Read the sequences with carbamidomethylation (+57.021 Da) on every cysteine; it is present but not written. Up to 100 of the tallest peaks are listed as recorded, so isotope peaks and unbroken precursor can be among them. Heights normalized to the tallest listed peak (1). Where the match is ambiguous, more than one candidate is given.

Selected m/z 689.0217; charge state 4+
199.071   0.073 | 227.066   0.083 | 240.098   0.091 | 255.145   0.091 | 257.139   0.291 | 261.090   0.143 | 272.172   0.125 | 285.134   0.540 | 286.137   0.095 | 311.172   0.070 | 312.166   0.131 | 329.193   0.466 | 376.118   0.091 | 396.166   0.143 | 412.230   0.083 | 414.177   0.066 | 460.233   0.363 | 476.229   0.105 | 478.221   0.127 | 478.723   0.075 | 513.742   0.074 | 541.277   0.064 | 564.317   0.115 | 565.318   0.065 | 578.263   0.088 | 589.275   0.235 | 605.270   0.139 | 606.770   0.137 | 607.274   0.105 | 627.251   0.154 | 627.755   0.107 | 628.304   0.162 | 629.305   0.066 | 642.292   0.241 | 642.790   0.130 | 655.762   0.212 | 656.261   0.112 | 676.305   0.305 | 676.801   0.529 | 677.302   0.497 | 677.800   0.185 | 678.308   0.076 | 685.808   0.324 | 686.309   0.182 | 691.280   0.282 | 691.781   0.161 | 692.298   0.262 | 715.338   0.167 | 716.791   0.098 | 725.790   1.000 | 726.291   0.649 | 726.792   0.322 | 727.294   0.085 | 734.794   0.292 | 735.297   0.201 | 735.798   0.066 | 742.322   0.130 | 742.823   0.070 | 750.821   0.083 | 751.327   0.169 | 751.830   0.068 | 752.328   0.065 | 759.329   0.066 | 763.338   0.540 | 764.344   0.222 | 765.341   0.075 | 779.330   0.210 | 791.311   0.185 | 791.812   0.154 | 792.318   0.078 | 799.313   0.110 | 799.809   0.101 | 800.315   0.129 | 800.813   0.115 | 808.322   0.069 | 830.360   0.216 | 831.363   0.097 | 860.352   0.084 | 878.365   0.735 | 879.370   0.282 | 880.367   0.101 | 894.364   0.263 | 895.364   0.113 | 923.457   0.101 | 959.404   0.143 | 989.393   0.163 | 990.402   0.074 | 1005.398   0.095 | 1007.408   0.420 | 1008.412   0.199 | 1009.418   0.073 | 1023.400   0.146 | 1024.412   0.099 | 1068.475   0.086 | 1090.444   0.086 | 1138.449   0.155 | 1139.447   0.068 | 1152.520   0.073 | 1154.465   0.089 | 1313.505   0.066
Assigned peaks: 272.172 -> y2 | 329.193 -> y3 | 460.233 -> y4 | 589.275 -> y5 | 676.305 -> y6 | 763.338 -> y7 | 878.365 -> y8 | 1007.408 -> y9 | 285.134 -> b2 | 414.177 -> b3 | 627.251 -> b11^2+ | 655.762 -> b12^2+ | 691.280 -> b13^2+ | 734.794 -> b14^2+ | 800.315 -> b15^2+ | 255.145 -> y2-NH3 | 312.166 -> y3-NH3 | 989.393 -> y9-H2O | 1090.444 -> y10-CH4SO | 396.166 -> b3-H2O | 478.221 -> b9-H3PO4^2+ | 513.742 -> b10-H3PO4^2+ | 578.263 -> b11-H3PO4^2+ | 606.770 -> b12-H3PO4^2+ | 642.292 -> b13-H3PO4^2+ | 685.808 -> b14-H3PO4^2+ | 725.790 -> b14-H2O^2+ | 751.327 -> b15-H3PO4^2+ | 791.311 -> b15-H2O^2+ | 257.139 -> a2 | 261.090 -> int(EM) | 286.137 -> b2 isotope | 478.723 -> b9-H3PO4^2+ isotope | 607.274 -> b12-H3PO4^2+ isotope | 627.755 -> b11^2+ isotope | 642.790 -> b13-H3PO4^2+ isotope | 656.261 -> b12^2+ isotope | 686.309 -> b14-H3PO4^2+ isotope | 691.781 -> b13^2+ isotope | 726.291 -> b14-H2O^2+ isotope | 726.792 -> b14-H2O^2+ 2nd isotope | 727.294 -> b14-H2O^2+ 3rd isotope | 735.297 -> b14^2+ isotope | 735.798 -> b14^2+ 2nd isotope | 751.830 -> b15-H3PO4^2+ isotope | 752.328 -> b15-H3PO4^2+ 2nd isotope | 764.344 -> y7 isotope | 765.341 -> y7 2nd isotope | 791.812 -> b15-H2O^2+ isotope | 792.318 -> b15-H2O^2+ 2nd isotope | 800.813 -> b15^2+ isotope | 879.370 -> y8 isotope | 880.367 -> y8 2nd isotope | 990.402 -> y9-H2O isotope | 1008.412 -> y9 isotope | 1009.418 -> y9 2nd isotope
Call: HFESTGRAS[Phospho]AEGASMM[Oxidation]EDSSEMGPR
Estimated probability: 0.50
Next best: HFEST[Phospho]GRASAEGASM[Oxidation]MEDSSEMGPR (prob. 0.25); HFEST[Phospho]GRASAEGASMM[Oxidation]EDSSEMGPR (prob. 0.10); HFES[Phospho]TGRASAEGASMM[Oxidation]EDSSEMGPR (prob. 0.10)
The peaks do not settle the modification site.
Precursor neutral mass: 2752.058 Da

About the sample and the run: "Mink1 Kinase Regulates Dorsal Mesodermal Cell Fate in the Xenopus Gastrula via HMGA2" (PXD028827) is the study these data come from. Species sampled: Xenopus tropicalis. Conditions of this sample: material: whole embryo lysate, soluble fraction; genotype: mink1 crispant; treatment: Cas9 with mink1 sgRNA injection; time: stage 12. What were the spectra measured on? LTQ Orbitrap Elite.